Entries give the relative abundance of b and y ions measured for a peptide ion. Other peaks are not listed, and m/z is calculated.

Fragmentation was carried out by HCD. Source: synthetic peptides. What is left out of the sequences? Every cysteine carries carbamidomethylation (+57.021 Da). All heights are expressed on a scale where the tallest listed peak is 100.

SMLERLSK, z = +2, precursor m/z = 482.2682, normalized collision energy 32
> 147.113 | 8 = y1
> 219.080 | 28 = b2
> 234.145 | 7 = y2
> 309.157 | 1 = b5(2+)
> 316.690 | 1 = y5(2+)
> 332.164 | 3 = b3
> 347.229 | 2 = y3
> 365.699 | 1 = b6(2+)
> 373.232 | 18 = y6(2+)
> 409.215 | 1 = b7(2+)
> 438.752 | 19 = y7(2+)
> 461.206 | 1 = b4
> 503.330 | 10 = y4
> 632.373 | 35 = y5
> 730.392 | 6 = b6
> 745.457 | 100 = y6
> 817.424 | 9 = b7
> 876.497 | 5 = y7

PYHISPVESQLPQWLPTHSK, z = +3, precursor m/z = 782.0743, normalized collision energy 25
> 462.235 | 16 = b8(2+)
> 511.266 | 5 = b4
> 547.293 | 92 = y9(2+)
> 569.304 | 28 = y5
> 569.780 | 36 = b10(2+)
> 598.298 | 6 = b5
> 626.322 | 23 = b11(2+)
> 674.848 | 5 = b12(2+)
> 682.388 | 8 = y6
> 794.420 | 6 = b7
> 831.917 | 20 = b14(2+)
> 868.468 | 15 = y7
> 888.459 | 15 = b15(2+)
> 917.478 | 20 = y16(2+)
> 974.020 | 18 = y17(2+)
> 1010.494 | 7 = b9
> 1042.550 | 8 = y18(2+)
> 1093.579 | 100 = y9
> 1138.553 | 24 = b10
> 1251.637 | 31 = b11

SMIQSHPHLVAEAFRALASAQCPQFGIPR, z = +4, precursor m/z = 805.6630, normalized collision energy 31
> 175.119 | 34 = y1
> 219.080 | 21 = b2
> 272.172 | 31 = y2
> 332.164 | 6 = b3
> 407.732 | 26 = y7(2+)
> 442.277 | 24 = y4
> 460.222 | 9 = b4
> 565.792 | 6 = b10(2+)
> 589.346 | 29 = y5
> 665.832 | 7 = b12(2+)
> 666.330 | 16 = y12(2+)
> 684.313 | 9 = b6
> 717.404 | 19 = y6
> 749.388 | 8 = b21(3+)
> 814.457 | 100 = y7
> 945.494 | 16 = y17(2+)
> 974.488 | 26 = y8
> 980.515 | 13 = b18(2+)
> 1001.191 | 10 = y27(3+)
> 1024.031 | 12 = b19(2+)
> 1031.509 | 18 = b9
> 1045.534 | 23 = y19(2+)
> 1059.549 | 21 = b20(2+)
> 1095.068 | 18 = y20(2+)
> 1123.579 | 23 = b21(2+)
> 1268.666 | 17 = y23(2+)

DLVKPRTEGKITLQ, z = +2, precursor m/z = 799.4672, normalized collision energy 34
> 147.076 | 100 = y1
> 229.118 | 69 = b2
> 260.160 | 36 = y2
> 328.187 | 9 = b3
> 361.208 | 6 = y3
> 562.825 | 48 = b10(2+)
> 619.367 | 29 = b11(2+)
> 635.878 | 4 = y11(2+)
> 669.891 | 42 = b12(2+)
> 685.412 | 5 = y12(2+)
> 726.433 | 33 = b13(2+)
> 741.954 | 7 = y13(2+)
> 939.526 | 9 = b8
> 1124.642 | 40 = b10
> 1142.653 | 36 = y10
> 1237.726 | 13 = b11
> 1270.748 | 9 = y11